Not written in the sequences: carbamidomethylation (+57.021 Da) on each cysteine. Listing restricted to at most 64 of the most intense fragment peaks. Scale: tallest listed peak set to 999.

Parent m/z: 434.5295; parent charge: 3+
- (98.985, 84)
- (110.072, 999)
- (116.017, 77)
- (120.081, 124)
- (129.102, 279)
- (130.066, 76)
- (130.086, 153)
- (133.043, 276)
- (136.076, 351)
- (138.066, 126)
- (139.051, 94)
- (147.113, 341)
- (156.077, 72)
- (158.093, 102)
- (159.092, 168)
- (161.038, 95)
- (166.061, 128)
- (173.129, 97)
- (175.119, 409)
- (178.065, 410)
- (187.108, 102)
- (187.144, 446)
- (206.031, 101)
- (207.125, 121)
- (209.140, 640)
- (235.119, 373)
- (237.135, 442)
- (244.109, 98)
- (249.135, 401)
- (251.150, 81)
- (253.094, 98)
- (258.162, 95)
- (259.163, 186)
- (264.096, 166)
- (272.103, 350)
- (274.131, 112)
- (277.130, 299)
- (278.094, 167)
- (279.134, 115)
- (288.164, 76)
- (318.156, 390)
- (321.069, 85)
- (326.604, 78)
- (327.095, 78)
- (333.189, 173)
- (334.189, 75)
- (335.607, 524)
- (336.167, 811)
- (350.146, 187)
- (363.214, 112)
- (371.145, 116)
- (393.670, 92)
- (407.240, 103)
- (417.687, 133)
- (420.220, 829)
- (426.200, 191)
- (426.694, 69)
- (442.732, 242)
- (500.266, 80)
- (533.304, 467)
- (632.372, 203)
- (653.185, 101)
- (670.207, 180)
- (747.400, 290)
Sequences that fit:
1. CCPHDVLSGTR, probability 99%
PTMs: only the fixed ones
Formula: C51H84N18O18S2
Explained intensity: 36%
Bond coverage: 8 of 10
Neutral mass: 1300.567 Da
Termini: one end was not made by the enzyme
Order not fixed by the main ion series: G9-T10
Interpreted peaks: 110.072 Imm-H; 133.043 a1; 158.093 y1-NH3; 175.119 y1; 278.094 b4^2; 321.069 b2; 326.604 b5-H2O^2; 333.189 y3; 335.607 b5^2; 350.146 int(PHD); 420.220 y4; 442.732 y8^2; 533.304 y5; 632.372 y6; 670.207 b5; 747.400 y7

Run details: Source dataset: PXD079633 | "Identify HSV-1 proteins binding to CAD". Species sampled: Homo sapiens. Sample conditions: strain: HEK293T; material: cell lysate; genotype: overexpression of Flag-tagged CAD; treatment: HSV-1 infection. The proteins underwent trypsin digestion. The mass spectrometer used was Q Exactive, with HCD as the fragmentation method.